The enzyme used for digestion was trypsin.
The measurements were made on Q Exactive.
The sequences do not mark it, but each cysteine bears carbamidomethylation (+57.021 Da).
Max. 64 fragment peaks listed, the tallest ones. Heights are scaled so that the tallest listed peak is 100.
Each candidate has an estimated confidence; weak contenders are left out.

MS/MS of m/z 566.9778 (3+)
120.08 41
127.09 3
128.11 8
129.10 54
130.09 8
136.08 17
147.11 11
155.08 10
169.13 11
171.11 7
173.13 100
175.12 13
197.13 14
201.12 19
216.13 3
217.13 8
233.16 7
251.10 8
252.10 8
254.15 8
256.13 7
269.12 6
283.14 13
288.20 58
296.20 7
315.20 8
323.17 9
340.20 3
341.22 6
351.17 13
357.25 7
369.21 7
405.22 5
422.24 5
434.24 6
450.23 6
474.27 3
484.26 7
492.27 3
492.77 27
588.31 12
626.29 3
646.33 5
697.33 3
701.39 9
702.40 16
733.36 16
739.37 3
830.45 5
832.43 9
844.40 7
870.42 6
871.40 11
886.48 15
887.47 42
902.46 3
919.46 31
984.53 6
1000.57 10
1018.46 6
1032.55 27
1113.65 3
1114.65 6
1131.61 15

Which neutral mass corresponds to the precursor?
1697.912 Da, the result of (m/z minus 1.00728) times 3.

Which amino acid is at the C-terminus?
Lysine, written K.

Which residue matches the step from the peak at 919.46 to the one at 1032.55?
Delta = 113.09; match: leucine or isoleucine (L/I) (residue mass 113.08).

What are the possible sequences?
1. SINGPVVLSVSSHQFK, 0.99

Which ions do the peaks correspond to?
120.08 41 F immonium
127.09 3 none
128.11 8 none
129.10 54 y1-H2O
130.09 8 y1-NH3
136.08 17 none
147.11 11 y1
155.08 10 none
169.13 11 none
171.11 7 none
173.13 100 a2
175.12 13 none
197.13 14 none
201.12 19 b2
216.13 3 none
217.13 8 none
233.16 7 none
251.10 8 none
252.10 8 none
254.15 8 int. GPV
256.13 7 none
269.12 6 int. NGP
283.14 13 none
288.20 58 none
296.20 7 int. PVV
315.20 8 none
323.17 9 none
340.20 3 none
341.22 6 none
351.17 13 none
357.25 7 none
369.21 7 none
405.22 5 y3-NH3
422.24 5 y3
434.24 6 none
450.23 6 none
474.27 3 none
484.26 7 none
492.27 3 none
492.77 27 none
588.31 12 none
626.29 3 none
646.33 5 y5
697.33 3 none
701.39 9 none
702.40 16 none
733.36 16 y6
739.37 3 none
830.45 5 none
832.43 9 y7
844.40 7 none
870.42 6 none
871.40 11 none
886.48 15 none
887.47 42 none
902.46 3 none
919.46 31 y8
984.53 6 none
1000.57 10 none
1018.46 6 none
1032.55 27 y9
1113.65 3 none
1114.65 6 none
1131.61 15 y10
Likely co-fragmented peptide: FPGQLNADLR, charge 2, m/z 565.80; its peaks: 175.12: y1; 288.20: y2; 474.27: y4; 588.31: y5; 701.39: y6; 886.48: y8